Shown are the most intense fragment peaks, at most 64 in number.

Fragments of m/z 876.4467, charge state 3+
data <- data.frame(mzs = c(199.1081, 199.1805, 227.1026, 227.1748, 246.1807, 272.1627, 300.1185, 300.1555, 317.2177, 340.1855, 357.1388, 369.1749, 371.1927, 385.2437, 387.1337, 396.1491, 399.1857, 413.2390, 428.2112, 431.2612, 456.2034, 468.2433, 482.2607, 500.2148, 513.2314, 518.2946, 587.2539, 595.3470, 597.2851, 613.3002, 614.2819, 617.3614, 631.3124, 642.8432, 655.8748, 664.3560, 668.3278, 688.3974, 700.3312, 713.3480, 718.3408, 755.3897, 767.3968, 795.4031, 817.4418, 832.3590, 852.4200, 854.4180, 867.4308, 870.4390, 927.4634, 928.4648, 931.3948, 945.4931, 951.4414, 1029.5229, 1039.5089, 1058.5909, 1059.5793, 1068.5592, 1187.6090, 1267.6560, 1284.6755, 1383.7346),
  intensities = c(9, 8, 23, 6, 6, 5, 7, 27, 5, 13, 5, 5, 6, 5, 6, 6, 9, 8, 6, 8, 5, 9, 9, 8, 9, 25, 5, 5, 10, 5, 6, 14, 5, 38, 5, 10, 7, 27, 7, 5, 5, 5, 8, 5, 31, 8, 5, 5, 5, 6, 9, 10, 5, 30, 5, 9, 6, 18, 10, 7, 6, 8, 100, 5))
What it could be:
  ADIISMSLGGPSDVPELQEAVSNAVK	99%
Chemical formula: C112H187N29O41S; Calculated mass: 2626.3160 Da; Error: +0.9 ppm; Explained intensity: 76%; Bonds covered: 16 of 25; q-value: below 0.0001; Source protein: Intracellular serine protease (BATR1942_04315, A0ABM5LVQ0); Protein's organism: Bacillus atrophaeus; Precursor neutral mass: 2626.318 Da
Explained peaks: 246.1807: y2, 317.2177: y3, 431.2612: y4, 518.2946: y5, 617.3614: y6, 688.3974: y7, 817.4418: y8, 945.4931: y9, 1058.5909: y10, 1284.6755: y12, 642.8432: y12^2, 1383.7346: y13, 870.4390: y17^2, 300.1555: b3, 413.2390: b4, 631.3124: b6, 718.3408: b7, 928.4648: y9-17, 1267.6560: y12-17, 482.2607: b5-18, 613.3002: b6-18, 700.3312: b7-18, 927.4634: b10-18, 272.1627: a3, 385.2437: a4, 199.1081: PE-28 internal, 199.1805: II-28 internal, 227.1026: PE internal, 227.1748: II internal, 300.1185: PSD internal, 340.1855: PEL internal, 357.1388: GPSD internal, 371.1927: ELQ internal, 399.1857: PSDV internal, 428.2112: QEAV internal, 468.2433: PELQ internal, 597.2851: PELQE internal, 668.3278: PELQEA internal

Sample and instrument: Sampled organism(s): Bacillus atrophaeus ATCC 9372. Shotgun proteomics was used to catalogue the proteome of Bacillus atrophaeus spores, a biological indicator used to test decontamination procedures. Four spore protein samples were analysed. Conditions of this sample: strain: ATCC 9372; material: spores; extract: SDS-PAGE single band, trypsin digest. Protein digestion was performed with trypsin. The spectra were recorded on Q Exactive HF.